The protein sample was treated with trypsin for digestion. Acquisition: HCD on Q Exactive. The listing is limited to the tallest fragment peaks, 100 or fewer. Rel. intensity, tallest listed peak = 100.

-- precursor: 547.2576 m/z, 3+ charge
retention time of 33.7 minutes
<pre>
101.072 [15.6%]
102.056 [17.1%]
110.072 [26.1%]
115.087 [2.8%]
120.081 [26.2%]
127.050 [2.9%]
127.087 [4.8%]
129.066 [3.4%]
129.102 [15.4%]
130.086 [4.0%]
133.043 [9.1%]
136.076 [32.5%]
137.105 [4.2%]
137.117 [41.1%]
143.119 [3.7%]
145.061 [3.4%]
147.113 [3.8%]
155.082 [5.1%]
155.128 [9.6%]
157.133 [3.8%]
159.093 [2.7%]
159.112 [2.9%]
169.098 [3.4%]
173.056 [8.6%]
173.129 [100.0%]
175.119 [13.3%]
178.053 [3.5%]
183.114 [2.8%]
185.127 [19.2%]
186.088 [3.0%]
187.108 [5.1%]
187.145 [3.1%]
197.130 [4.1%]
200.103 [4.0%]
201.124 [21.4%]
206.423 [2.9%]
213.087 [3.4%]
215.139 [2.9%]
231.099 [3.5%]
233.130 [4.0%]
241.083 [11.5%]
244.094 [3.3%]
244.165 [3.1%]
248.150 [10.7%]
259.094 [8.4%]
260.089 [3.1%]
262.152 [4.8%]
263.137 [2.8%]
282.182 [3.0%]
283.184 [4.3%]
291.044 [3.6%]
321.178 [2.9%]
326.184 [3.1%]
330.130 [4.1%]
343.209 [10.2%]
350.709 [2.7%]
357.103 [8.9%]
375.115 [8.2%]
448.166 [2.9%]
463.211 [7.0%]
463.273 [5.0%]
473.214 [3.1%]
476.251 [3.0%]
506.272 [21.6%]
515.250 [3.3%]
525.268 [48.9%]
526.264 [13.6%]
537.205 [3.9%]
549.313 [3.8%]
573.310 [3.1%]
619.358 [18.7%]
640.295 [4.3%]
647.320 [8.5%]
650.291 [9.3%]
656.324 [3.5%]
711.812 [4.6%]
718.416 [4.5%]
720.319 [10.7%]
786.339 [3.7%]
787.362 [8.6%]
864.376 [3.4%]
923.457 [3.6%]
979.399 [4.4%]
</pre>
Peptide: SLEEEEK(+8)FDPNER(+10)
Confidence in the match: 99%
Mods: a heavy SILAC label on K7 and a heavy SILAC label on R13 | Elemental formula: C56[13C]12H104N12[15N]6O28 | Calculated monoisotopic mass: 1638.7492 Da | Cleavages seen: 6 of 12 | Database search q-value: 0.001 | Source protein: ATP-dependent RNA helicase DHX29 (DHX29, Q7Z478) | Protein positions: 251-263
Ions assigned: imm E (102.056), imm F (120.081), a2 (173.129), b2-H2O (183.114), y1 (185.127), b2 (201.124), y4^2 (263.137), y4 (525.268), y5 (640.295), y11-NH3^2 (711.812), y11^2 (720.319), y6 (787.362), y7 (923.457)